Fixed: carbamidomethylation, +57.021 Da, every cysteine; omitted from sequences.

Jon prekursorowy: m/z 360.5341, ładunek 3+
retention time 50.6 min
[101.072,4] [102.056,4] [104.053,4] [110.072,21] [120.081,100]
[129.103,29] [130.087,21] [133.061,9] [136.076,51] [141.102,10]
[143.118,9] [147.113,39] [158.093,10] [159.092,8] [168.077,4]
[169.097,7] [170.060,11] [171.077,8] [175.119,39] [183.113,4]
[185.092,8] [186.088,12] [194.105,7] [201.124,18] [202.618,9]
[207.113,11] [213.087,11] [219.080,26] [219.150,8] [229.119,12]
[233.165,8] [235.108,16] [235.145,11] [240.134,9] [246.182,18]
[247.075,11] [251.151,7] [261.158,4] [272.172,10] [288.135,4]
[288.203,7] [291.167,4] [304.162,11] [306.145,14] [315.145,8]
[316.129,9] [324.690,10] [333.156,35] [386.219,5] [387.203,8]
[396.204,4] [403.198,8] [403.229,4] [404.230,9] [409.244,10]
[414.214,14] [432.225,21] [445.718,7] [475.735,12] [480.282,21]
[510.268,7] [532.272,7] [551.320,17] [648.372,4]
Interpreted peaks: y1 +K 147.11, y2 +V 246.18, y3 +Y 409.24, y4 +A 480.28, y5 +A 551.32, y6 +P 648.37, y6 2+ 324.69, b2 +QG 186.09, b3 +F 333.16, b4 +V 432.23, y1-H2O 129.10, y1-NH3 130.09, b2-H2O 168.08, b3-H2O 315.15, b3-NH3 316.13, b4-H2O 414.21, a1 101.07, a2 158.09, a4 404.23, internal PA-CO 141.10, internal PA 169.10, internal AY-CO 207.11, internal AY 235.11, internal PAA 240.13, internal AAY 306.15, internal PAAY 403.20, imm(F) 120.08, imm(Y) 136.08
Plausible peptides: {"QGFVPAAYVK": "very strong, 99%"}
Chemical formula: C52H78N12O13; Species: Homo sapiens; Neutral mass: 1078.580 Da

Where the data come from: Sample source (organism): Homo sapiens. Recorded for this sample: material: kidney tissue; method: LC-MS/MS, Q Exactive HF. The digestion used trypsin. Peptides were fragmented with HCD.